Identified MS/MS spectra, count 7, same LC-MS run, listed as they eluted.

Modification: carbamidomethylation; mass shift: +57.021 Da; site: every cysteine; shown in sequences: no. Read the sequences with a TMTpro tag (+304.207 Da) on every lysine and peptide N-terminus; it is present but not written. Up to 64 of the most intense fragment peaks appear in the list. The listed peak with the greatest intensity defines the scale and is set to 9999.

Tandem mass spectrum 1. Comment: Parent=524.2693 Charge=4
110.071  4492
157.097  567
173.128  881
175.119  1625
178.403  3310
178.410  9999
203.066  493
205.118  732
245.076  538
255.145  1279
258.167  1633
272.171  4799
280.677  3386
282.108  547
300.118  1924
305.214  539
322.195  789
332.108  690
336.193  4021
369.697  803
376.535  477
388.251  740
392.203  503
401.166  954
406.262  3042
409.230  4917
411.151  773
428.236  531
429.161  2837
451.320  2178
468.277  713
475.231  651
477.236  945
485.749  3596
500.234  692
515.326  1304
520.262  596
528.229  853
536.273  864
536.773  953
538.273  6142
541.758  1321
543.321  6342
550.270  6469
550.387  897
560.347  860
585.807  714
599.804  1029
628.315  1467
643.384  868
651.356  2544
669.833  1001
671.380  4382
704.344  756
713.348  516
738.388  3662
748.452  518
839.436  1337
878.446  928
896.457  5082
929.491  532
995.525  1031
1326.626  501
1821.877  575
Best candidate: THQPSDEVGTSIEHPR (0.99)
Calculated mass: 2093.0462 Da
Error: +0.9 ppm
Share of listed intensity explained: 73%
Protein match: Ribonucleases P/MRP protein subunit POP1 (POP1, Q99575)
Organism: Homo sapiens
Explained peaks: imm H at 110.071, int. VG at 157.097, y1 at 175.119, int. SD at 203.066, y3(2+) at 205.118, int. DE at 245.076, y2-NH3 at 255.145, y2 at 272.171, int. PSD-H2O at 282.108, int. PSD at 300.118, tag ion at 305.214, int. SDE at 332.108, b3(2+) at 336.193, y6(2+) at 369.697, y3-NH3 at 392.203, int. DEVG at 401.166, b1 at 406.262, y3 at 409.230, b5(2+) at 428.236, int. PSDE at 429.161, y13(3+) at 475.231, b6-NH3(2+) at 477.236, b6(2+) at 485.749, a2 at 515.326, y4-H2O at 520.262, int. PSDEV at 528.229, y4 at 538.273, b7-NH3(2+) at 541.758, b2 at 543.321, b7(2+) at 550.270, b8(2+) at 599.804, b9(2+) at 628.315, a3 at 643.384, y5 at 651.356, b10-H2O(2+) at 669.833, b3 at 671.380, b11-H2O(2+) at 713.348, y6 at 738.388, y7 at 839.436, y8-H2O at 878.446, y8 at 896.457, y9 at 995.525, y12 at 1326.626

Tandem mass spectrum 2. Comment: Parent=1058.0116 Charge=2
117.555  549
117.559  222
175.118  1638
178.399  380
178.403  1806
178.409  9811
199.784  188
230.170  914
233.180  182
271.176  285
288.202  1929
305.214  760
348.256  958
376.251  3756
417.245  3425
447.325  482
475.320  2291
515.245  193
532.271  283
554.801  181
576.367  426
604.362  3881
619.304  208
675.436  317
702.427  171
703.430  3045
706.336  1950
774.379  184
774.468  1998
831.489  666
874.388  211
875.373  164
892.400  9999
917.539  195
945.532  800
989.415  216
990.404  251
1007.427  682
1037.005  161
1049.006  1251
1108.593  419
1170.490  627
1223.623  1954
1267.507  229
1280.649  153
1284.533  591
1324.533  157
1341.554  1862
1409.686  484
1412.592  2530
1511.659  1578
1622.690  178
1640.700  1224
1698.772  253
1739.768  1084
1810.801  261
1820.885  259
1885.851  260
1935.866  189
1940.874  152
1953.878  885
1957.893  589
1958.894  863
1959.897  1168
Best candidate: AVEVAGNYDGESSDELR (0.99)
Calculated mass: 2114.0088 Da
Error: -0.1 ppm
Share of listed intensity explained: 75%
Protein match: Serine-protein kinase ATM (ATM, Q13315)
Organism: Homo sapiens
Explained peaks: y1 at 175.118, y2-NH3 at 271.176, y2 at 288.202, tag ion at 305.214, a1 at 348.256, b1 at 376.251, y3 at 417.245, a2 at 447.325, b2 at 475.320, y4-NH3 at 515.245, y4 at 532.271, a3 at 576.367, b3 at 604.362, y5 at 619.304, a4 at 675.436, b4 at 703.430, y6 at 706.336, b5 at 774.468, b6 at 831.489, y8-H2O at 874.388, y8-NH3 at 875.373, y8 at 892.400, a7 at 917.539, b7 at 945.532, y9-H2O at 989.415, y9-NH3 at 990.404, y9 at 1007.427, parent-H2O(2+) at 1049.006, b8 at 1108.593, y10 at 1170.490, b9 at 1223.623, y11-NH3 at 1267.507, b10 at 1280.649, y11 at 1284.533, y12-NH3 at 1324.533, y12 at 1341.554, b11 at 1409.686, y13 at 1412.592, y14 at 1511.659, y15-H2O at 1622.690, y15 at 1640.700, b14 at 1698.772, y16 at 1739.768, b15-NH3 at 1810.801

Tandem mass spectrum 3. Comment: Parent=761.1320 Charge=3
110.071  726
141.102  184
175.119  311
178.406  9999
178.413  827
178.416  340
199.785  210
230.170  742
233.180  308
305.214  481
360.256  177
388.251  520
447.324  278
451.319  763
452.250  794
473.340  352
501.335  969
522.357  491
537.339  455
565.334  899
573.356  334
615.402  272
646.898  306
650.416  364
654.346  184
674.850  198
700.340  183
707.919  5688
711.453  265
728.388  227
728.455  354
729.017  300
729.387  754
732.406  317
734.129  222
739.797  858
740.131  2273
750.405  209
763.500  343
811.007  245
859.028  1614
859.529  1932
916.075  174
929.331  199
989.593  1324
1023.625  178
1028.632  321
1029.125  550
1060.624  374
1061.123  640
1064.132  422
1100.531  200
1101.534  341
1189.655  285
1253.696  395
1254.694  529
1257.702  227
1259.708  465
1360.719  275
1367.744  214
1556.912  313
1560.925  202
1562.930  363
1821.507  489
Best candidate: M(+15.99)IPPTKPEIQAK (0.99)
Calculated mass: 2280.3697 Da
Error: +2.0 ppm
Share of listed intensity explained: 26%
Protein match: SURP and G-patch domain-containing protein 2 (SUGP2, Q8IX01)
Organism: Homo sapiens
Explained peaks: tag ion at 305.214, y1 at 451.319, b1 at 452.250, b2-CH4SO at 501.335, y2 at 522.357, a2 at 537.339, b2 at 565.334, b6(2+) at 646.898, y3 at 650.416, y7(2+) at 711.453, parent-CH4SO(3+) at 739.797, y4 at 763.500, y10(2+) at 859.028, y10(2+)+i at 859.529, y6 at 989.593

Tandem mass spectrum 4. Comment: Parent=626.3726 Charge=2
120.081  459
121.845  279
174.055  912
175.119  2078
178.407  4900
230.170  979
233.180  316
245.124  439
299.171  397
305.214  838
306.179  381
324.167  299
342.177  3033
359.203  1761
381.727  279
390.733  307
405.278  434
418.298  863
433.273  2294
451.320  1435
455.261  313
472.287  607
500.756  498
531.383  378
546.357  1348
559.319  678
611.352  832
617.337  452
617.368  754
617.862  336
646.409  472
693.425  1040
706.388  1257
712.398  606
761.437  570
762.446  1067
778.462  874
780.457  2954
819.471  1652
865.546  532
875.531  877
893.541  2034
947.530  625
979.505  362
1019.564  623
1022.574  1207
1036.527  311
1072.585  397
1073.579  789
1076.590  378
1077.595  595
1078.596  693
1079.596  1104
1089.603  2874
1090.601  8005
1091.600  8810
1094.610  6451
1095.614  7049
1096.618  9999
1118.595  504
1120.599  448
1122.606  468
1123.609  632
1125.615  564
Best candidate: QLFSLPSR (0.99)
Calculated mass: 1250.7308 Da
Error: -0.1 ppm
Share of listed intensity explained: 28%
Protein match: Zinc finger FYVE domain-containing protein 16 (ZFYVE16, Q7Z3T8)
Organism: Homo sapiens
Explained peaks: imm F at 120.081, y1 at 175.119, y2-NH3 at 245.124, tag ion at 305.214, y3-NH3 at 342.177, y3 at 359.203, a1 at 405.278, b1 at 433.273, y4-NH3 at 455.261, y4 at 472.287, b2 at 546.357, y5 at 559.319, parent-H2O(2+) at 617.368, parent-NH3(2+) at 617.862, b3 at 693.425, y6 at 706.388, b4-H2O at 762.446, b4 at 780.457, y7 at 819.471, a5 at 865.546, b5-H2O at 875.531, b5 at 893.541

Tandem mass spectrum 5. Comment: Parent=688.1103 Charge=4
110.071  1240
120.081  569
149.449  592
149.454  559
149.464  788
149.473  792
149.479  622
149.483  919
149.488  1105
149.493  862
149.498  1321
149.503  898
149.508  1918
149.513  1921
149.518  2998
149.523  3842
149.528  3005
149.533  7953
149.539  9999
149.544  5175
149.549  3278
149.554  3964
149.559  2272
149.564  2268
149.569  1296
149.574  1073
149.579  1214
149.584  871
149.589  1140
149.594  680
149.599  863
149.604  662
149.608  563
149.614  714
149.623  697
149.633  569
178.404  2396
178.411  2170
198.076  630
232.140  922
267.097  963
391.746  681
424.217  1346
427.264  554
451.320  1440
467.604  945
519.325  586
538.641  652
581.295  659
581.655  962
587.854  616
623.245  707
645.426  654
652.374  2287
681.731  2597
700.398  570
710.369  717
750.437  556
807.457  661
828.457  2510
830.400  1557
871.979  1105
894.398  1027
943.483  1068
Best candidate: VLQHALAHEPVNELSALM(+15.99)EDGR (0.90)
Calculated mass: 2748.4190 Da
Error: -2.5 ppm
Share of listed intensity explained: 17%
Protein match: Tetratricopeptide repeat protein 21B (TTC21B, Q7Z4L5)
Organism: Homo sapiens
Explained peaks: imm H at 110.071, y2 at 232.140, b4(2+) at 391.746, b5(2+) at 427.264, b10(3+) at 467.604, b7(2+) at 519.325, b12(3+) at 538.641, b13(3+) at 581.655, b8(2+) at 587.854, y5 at 623.245, b3 at 645.426, b9(2+) at 652.374, b11(2+) at 750.437, b12(2+) at 807.457, y8-CH4SO at 830.400, b13(2+) at 871.979, y8 at 894.398, y9-CH4SO at 943.483

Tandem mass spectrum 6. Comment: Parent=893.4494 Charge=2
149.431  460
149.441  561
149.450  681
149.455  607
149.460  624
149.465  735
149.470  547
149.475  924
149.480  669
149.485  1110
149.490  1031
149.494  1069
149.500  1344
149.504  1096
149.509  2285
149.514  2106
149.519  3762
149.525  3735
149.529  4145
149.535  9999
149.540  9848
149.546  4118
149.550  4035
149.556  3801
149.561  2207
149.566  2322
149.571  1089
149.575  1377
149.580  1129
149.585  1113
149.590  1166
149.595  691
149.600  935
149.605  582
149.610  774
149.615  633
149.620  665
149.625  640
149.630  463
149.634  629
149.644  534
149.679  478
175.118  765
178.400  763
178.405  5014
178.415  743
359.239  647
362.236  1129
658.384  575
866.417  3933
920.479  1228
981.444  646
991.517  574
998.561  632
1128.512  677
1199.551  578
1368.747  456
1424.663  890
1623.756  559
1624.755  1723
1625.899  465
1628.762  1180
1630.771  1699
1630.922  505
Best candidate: GPQAFDAFCEALR (0.90)
Calculated mass: 1784.8840 Da
Error: +0.1 ppm
Share of listed intensity explained: 11%
Protein match: Caspase-2 (CASP2, P42575)
Organism: Homo sapiens
Explained peaks: y1 at 175.118, y3 at 359.239, b1 at 362.236, b4 at 658.384, y7 at 866.417, b6 at 920.479, y8 at 981.444, b7 at 991.517, y9 at 1128.512, y10 at 1199.551, y12 at 1424.663

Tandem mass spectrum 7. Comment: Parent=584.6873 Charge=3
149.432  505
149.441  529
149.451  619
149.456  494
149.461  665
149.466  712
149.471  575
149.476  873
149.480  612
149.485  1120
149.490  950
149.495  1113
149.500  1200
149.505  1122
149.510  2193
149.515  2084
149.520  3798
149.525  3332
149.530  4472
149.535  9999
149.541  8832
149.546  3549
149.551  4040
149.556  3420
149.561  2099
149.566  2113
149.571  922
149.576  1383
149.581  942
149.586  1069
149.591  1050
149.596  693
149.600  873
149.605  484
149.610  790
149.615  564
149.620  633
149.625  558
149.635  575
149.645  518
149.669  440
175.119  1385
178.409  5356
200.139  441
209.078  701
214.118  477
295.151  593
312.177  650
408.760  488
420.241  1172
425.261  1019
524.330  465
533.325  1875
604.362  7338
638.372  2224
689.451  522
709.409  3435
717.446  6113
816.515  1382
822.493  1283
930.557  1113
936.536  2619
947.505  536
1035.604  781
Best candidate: DIALVNLANVLHR (0.99)
Calculated mass: 1751.0378 Da
Error: +1.3 ppm
Share of listed intensity explained: 30%
Protein match: Tetratricopeptide repeat protein 17 (TTC17, Q96AE7)
Organism: Homo sapiens
Explained peaks: y1 at 175.119, y2-NH3 at 295.151, y2 at 312.177, b1 at 420.241, y3 at 425.261, y4 at 524.330, b2 at 533.325, b3 at 604.362, y5 at 638.372, a4 at 689.451, y6 at 709.409, b4 at 717.446, b5 at 816.515, y7 at 822.493, b6 at 930.557, y8 at 936.536, y9 at 1035.604

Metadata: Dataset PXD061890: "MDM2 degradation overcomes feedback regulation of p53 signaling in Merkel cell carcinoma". Taxonomy: Homo sapiens. Protease used: trypsin. Mass spectrometer: Orbitrap Fusion Lumos. Fragmentation method: HCD.